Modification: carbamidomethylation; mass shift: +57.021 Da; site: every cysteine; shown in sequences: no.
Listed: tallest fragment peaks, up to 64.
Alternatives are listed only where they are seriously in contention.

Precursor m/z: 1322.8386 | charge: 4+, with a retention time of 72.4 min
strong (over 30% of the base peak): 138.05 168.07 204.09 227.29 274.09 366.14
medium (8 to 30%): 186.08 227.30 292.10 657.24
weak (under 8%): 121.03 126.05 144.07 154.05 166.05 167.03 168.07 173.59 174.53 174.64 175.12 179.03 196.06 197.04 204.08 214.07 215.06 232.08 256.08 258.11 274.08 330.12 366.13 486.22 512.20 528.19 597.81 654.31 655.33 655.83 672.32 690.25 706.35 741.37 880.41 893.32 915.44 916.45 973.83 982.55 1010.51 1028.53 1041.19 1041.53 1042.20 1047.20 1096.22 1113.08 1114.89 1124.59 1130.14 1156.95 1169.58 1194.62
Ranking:
#1 QEDLSVGSVLLTVN(+2350.83)ATDPDSLQHQTIR isolated at M+1 (high)
Modified residues: an N-glycan of composition HexNAc4Hex5Fuc1NeuAc2 on N14 | Chemical formula: C214H352N42O111 | Bond coverage: 10 of 26 | From protein: Cadherin-13 (CDH13, P55290) | Position in protein: 487-513 | Organism: Homo sapiens | Order not fixed by the main ion series: Q1-E2, D3-L4, S5-V6, G7-V9, L11-N14, A15-T16, P18-D19, S20-I26
Peak assignments:
m/z 138.05: oxonium HexNAc fragment
m/z 144.07: oxonium HexNAc fragment
m/z 168.07: oxonium HexNAc-2H2O
m/z 175.12: y(1)
m/z 186.08: oxonium HexNAc-H2O
m/z 204.09: oxonium HexNAc
m/z 258.11: b(2)
m/z 274.09: oxonium NeuAc-H2O
m/z 292.10: oxonium NeuAc
m/z 366.14: oxonium HexHexNAc
m/z 486.22: b(4)
m/z 512.20: oxonium HexHexNAcFuc
m/z 528.19: oxonium Hex2HexNAc
m/z 597.81: y(10)^2+
m/z 654.31: b(6)-18
m/z 655.33: y(11)^2+
m/z 655.83: y(11)^2+ iso1
m/z 657.24: oxonium HexHexNAcNeuAc
m/z 672.32: b(6)
m/z 741.37: y(13)^2+
m/z 915.44: b(9)
m/z 916.45: b(9) iso1
m/z 982.55: y(8)
m/z 1010.51: b(10)-18
m/z 1028.53: b(10)
m/z 1047.20: Y1^3+
m/z 1114.89: Y2^3+
m/z 1124.59: b(11)-17
m/z 1194.62: y(10)

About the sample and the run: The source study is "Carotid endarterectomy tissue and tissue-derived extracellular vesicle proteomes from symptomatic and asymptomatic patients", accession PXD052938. Organism(s): Homo sapiens. Proteolytic enzyme: trypsin. The fragmentation method was HCD, and the measurements were made on Orbitrap Exploris 480.